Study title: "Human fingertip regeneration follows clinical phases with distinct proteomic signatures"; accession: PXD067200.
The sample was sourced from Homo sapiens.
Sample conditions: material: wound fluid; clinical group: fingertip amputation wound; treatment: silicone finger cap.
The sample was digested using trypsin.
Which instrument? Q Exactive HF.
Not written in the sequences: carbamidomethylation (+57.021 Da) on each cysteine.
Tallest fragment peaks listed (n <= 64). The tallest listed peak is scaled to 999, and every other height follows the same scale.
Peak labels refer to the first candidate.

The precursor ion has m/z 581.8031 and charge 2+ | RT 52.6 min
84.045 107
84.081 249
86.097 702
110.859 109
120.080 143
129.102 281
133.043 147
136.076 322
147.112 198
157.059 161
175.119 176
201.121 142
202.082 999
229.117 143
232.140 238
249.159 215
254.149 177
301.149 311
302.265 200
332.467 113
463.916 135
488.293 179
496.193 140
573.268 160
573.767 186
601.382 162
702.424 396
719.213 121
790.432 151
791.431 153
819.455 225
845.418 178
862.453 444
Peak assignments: 175.119 (y1 +R) | 232.140 (y2 +G) | 488.293 (y4 +VR[+0.9840]) | 601.382 (y5 +L) | 702.424 (y6 +T) | 862.453 (y7 +C) | 202.082 (b2 +SN) | 301.149 (b3 +V) | 845.418 (y7-NH3) | 86.097 (imm. L/I) | 133.043 (imm. C(cam))
Matches: {"SNVCTLVR[+0.9840]GR": "good, 90%"}
Formula: C46H83N17O16S; Precursor mass error: -0.7 ppm; Explained intensity: 51%; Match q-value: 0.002; Taxon: Homo sapiens; Neutral mass: 1161.592 Da; Order not shown by the fragments: S1-N2, V7-R8